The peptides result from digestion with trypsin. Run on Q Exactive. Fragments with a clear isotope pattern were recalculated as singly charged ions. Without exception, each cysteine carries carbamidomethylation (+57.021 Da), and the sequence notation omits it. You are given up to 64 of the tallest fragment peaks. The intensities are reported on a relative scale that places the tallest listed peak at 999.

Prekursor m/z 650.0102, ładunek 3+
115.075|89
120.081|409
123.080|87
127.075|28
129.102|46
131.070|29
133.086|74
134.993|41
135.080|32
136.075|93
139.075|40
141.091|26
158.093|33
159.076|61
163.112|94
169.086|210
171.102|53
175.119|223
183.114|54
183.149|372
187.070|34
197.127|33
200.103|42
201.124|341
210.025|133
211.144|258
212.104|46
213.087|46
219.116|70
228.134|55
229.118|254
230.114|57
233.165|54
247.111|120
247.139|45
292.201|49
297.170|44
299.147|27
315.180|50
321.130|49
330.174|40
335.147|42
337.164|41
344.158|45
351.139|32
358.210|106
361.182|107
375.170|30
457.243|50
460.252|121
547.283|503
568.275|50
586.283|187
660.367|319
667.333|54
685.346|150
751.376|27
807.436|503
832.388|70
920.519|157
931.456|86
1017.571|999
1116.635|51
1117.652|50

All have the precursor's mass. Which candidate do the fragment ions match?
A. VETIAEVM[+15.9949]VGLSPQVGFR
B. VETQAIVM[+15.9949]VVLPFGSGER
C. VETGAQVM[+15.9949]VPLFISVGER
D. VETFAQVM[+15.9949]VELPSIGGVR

(C)
Matched b and y ions stand at 2 for A, 3 for B, 14 for C and 2 for D.

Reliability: 0.99
Peak identities: 175.119: y1+ | 361.182: y3+ | 460.252: y4+ | 547.283: y5+ | 660.367: y6+ | 807.436: y7+ | 920.519: y8+ | 1017.571: y9+ | 1116.635: y10+ | 229.118: b2+ | 586.283: b6+ | 685.346: b7+ | 832.388: b8+ | 931.456: b9+ | 158.093: y1-NH3+ | 344.158: y3-NH3+ | 568.275: b6-H2O+ | 201.124: a2+ | 159.076: internal TG | 183.149: internal PL-CO | 187.070: internal GE | 197.127: internal VP | 200.103: internal AQ | 211.144: internal PL | 212.104: internal TGA-H2O | 219.116: internal VM[+15.9949]-CO | 228.134: internal QV | 230.114: internal TGA | 247.111: internal VM[+15.9949] | 358.210: internal PLF | 375.170: internal QVM[+15.9949] | 120.081: Imm-F